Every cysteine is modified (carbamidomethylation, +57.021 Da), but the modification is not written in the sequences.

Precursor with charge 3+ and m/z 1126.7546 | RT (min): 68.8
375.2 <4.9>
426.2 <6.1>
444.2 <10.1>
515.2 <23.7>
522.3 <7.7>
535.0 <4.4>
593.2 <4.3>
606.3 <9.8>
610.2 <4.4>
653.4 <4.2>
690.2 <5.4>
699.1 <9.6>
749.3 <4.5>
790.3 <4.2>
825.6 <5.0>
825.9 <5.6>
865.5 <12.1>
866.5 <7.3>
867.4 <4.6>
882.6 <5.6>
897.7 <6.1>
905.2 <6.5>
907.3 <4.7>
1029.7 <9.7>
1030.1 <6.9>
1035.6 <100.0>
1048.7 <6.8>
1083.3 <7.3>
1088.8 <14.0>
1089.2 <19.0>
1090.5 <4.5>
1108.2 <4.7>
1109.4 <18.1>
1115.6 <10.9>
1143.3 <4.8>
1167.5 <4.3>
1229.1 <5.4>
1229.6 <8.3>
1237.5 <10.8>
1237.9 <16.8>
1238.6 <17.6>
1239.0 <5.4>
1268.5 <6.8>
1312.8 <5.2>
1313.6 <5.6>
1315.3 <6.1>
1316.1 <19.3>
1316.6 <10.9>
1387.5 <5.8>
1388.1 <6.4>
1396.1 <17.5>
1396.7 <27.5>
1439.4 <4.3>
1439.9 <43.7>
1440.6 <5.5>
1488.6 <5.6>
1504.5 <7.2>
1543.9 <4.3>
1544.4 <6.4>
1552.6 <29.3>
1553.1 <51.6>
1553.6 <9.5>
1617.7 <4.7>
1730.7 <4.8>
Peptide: DCPESCGVCTTGCMDHDENCKGWAFQEK, probability 90%
Calculated monoisotopic mass: 3377.2610 Da; Precursor mass error: -5.6 ppm; Bonds covered: 8 of 27; Precursor neutral mass: 3377.242 Da; Order not fixed by the main ion series: C2-E4, S5-C6, G7-V8, C9-M14, H16-D17, E18-K21, G22-K28
What each peak is:
375.2 <4.9> (?)
426.2 <6.1> (?)
444.2 <10.1> (?)
515.2 <23.7> (?)
522.3 <7.7> (?)
535.0 <4.4> (?)
593.2 <4.3> (?)
606.3 <9.8> (?)
610.2 <4.4> (?)
653.4 <4.2> (?)
690.2 <5.4> (?)
699.1 <9.6> (?)
749.3 <4.5> (b6)
790.3 <4.2> (?)
825.6 <5.0> (?)
825.9 <5.6> (?)
865.5 <12.1> (y7)
866.5 <7.3> (y7 iso1)
867.4 <4.6> (?)
882.6 <5.6> (y14++)
897.7 <6.1> (?)
905.2 <6.5> (b8)
907.3 <4.7> (?)
1029.7 <9.7> (?)
1030.1 <6.9> (?)
1035.6 <100.0> (?)
1048.7 <6.8> (?)
1083.3 <7.3> (?)
1088.8 <14.0> (y27+++)
1089.2 <19.0> (?)
1090.5 <4.5> (?)
1108.2 <4.7> (?)
1109.4 <18.1> (?)
1115.6 <10.9> (?)
1143.3 <4.8> (?)
1167.5 <4.3> (?)
1229.1 <5.4> (?)
1229.6 <8.3> (?)
1237.5 <10.8> (?)
1237.9 <16.8> (y20++)
1238.6 <17.6> (?)
1239.0 <5.4> (?)
1268.5 <6.8> (?)
1312.8 <5.2> (?)
1313.6 <5.6> (?)
1315.3 <6.1> (?)
1316.1 <19.3> (?)
1316.6 <10.9> (?)
1387.5 <5.8> (?)
1388.1 <6.4> (?)
1396.1 <17.5> (?)
1396.7 <27.5> (y11)
1439.4 <4.3> (y24++)
1439.9 <43.7> (?)
1440.6 <5.5> (?)
1488.6 <5.6> (?)
1504.5 <7.2> (?)
1543.9 <4.3> (?)
1544.4 <6.4> (?)
1552.6 <29.3> (?)
1553.1 <51.6> (?)
1553.6 <9.5> (?)
1617.7 <4.7> (?)
1730.7 <4.8> (b15)

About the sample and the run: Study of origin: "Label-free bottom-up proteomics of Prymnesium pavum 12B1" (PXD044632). organism=Prymnesium parvum. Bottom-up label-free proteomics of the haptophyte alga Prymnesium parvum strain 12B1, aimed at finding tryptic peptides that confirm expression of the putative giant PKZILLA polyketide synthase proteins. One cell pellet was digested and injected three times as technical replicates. Experimental condition: strain: 12B1; material: lyophilized cell pellet; extract: tryptic peptides (urea/SDS lysate). Digestion protease: trypsin. Instrument: Orbitrap Fusion; fragmentation: CID. Fragments were measured at unit resolution, so match them within 0.5 m/z.